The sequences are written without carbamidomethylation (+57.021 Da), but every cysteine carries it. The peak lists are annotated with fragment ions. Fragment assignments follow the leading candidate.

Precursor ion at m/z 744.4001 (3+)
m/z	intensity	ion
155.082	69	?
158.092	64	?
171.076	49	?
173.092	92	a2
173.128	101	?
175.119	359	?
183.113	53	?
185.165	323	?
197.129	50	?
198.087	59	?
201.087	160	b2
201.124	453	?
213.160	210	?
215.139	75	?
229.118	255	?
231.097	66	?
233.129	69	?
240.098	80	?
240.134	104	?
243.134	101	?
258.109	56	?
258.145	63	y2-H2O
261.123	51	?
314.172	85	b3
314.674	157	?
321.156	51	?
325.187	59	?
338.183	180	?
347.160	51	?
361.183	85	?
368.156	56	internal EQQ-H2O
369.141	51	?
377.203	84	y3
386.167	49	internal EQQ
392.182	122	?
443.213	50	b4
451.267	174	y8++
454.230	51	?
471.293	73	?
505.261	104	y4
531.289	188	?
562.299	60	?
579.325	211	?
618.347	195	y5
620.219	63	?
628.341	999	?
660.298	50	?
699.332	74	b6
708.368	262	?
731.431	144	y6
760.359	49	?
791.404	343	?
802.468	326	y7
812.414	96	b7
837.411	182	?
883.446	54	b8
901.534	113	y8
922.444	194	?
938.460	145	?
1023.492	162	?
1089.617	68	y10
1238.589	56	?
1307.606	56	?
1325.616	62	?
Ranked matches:
#1 AELEQQLASATSTVAILQTEK [99%]
Modified residues: none | Precursor mass error: +4.1 ppm | Bond coverage: 13 of 20 | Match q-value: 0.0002 | Neutral mass: 2230.178 Da | Order taken from the database: A1-E2, S9-T11, S12-T13, T19-K21

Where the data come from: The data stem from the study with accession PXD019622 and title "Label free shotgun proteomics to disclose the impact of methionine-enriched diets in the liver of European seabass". Organism: Dicentrarchus labrax. Conditions of this sample: material: liver; time: 85 days of feeding. Peptides were generated by digestion with trypsin. Instrument: Q Exactive.